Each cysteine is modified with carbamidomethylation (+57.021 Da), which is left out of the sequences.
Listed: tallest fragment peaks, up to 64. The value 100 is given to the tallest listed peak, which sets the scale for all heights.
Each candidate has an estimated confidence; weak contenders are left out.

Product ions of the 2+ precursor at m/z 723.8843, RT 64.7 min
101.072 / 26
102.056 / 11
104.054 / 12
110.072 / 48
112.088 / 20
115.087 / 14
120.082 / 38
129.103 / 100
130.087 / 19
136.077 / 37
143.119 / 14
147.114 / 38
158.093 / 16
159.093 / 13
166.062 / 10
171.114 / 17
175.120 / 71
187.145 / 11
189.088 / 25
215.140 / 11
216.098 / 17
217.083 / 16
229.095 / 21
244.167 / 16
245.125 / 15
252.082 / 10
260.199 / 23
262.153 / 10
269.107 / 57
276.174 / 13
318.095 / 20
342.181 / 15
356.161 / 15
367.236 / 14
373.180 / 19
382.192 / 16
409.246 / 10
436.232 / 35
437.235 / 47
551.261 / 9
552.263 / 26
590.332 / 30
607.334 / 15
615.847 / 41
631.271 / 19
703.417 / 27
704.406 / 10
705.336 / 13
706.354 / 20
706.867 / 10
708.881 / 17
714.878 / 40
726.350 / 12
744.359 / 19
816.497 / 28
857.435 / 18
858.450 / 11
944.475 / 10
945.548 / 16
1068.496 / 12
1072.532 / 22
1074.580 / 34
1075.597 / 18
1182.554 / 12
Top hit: SEREEILSQLSR
ID confidence: 99%
Alternative assignments: none
Molecular formula: C59H103N19O23
Bond coverage: 10 of 11
Matched peaks: 101.07 = imm Q; 102.06 = imm E; 112.09 = imm R-NH3; 158.09 = y1-NH3; 175.12 = y1; 189.09 = a2; 217.08 = b2; 245.13 = y2-NH3; 262.15 = y2; 356.16 = b3-NH3; 373.18 = b3; 590.33 = y5; 607.33 = y10-NH3^2; 615.85 = y10^2; 631.27 = b5; 703.42 = y6; 714.88 = parent-H2O^2; 726.35 = b6-H2O; 744.36 = b6; 816.50 = y7; 857.44 = b7; 944.48 = b8; 945.55 = y8; 1072.53 = b9; 1074.58 = y9

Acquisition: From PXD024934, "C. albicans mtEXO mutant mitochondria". Sampled organism(s): Candida albicans. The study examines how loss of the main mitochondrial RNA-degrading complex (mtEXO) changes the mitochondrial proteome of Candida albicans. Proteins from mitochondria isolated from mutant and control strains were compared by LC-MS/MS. Protease for the digest: trypsin. Mass spectrometer: LTQ Orbitrap Elite. Fragmentation method: HCD.